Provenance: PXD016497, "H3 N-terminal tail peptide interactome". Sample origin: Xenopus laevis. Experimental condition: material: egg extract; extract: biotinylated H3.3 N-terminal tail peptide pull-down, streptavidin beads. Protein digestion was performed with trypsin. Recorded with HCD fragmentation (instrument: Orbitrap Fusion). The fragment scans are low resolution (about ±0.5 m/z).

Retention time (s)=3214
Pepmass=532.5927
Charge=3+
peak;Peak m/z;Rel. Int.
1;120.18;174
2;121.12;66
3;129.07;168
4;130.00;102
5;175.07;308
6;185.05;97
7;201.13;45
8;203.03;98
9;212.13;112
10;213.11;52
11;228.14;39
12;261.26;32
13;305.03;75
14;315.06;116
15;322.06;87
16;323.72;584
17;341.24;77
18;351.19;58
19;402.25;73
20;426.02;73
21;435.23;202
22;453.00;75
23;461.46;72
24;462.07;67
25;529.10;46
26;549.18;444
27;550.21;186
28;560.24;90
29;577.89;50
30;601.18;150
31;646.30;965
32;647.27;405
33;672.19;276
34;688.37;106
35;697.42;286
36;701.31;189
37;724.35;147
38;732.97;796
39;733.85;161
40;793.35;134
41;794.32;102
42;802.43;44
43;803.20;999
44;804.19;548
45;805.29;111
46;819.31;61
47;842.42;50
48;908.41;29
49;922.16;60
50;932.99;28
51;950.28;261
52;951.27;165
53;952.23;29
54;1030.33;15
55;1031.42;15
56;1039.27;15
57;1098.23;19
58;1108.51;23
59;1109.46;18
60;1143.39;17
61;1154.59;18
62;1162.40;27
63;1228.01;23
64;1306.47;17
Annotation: {"Imm-F": 120.18, "y1": 175.07, "b2-H2O": 185.05, "b2": 203.03, "y2-NH3": 305.03, "y2": 322.06, "y5^2": 323.72, "b7^2": 402.25, "y3": 435.23, "y4": 549.18, "y4 M+1": 550.21, "y5": 646.30, "y5 M+1": 647.27, "b6 or y11-H2O^2": 688.37, "y11^2": 697.42, "y12-NH3^2 or y12-H2O^2": 724.35, "y12^2": 732.97, "y6": 793.35, "b7": 803.20, "b7 M+1": 804.19, "y7": 908.41, "b8": 950.28, "b8 M+1": 951.27, "y9": 1108.51, "y9 M+1": 1109.46, "b10-H2O": 1143.39}
Peptide: MAERAEDFPNLFR 0.99
Mods: none
Calculated monoisotopic mass: 1594.7562 Da
Precursor mass error: +0.0 ppm
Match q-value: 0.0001
Measured neutral mass: 1594.756 Da
Residues whose order the peaks leave open: E3-R4, A5-E6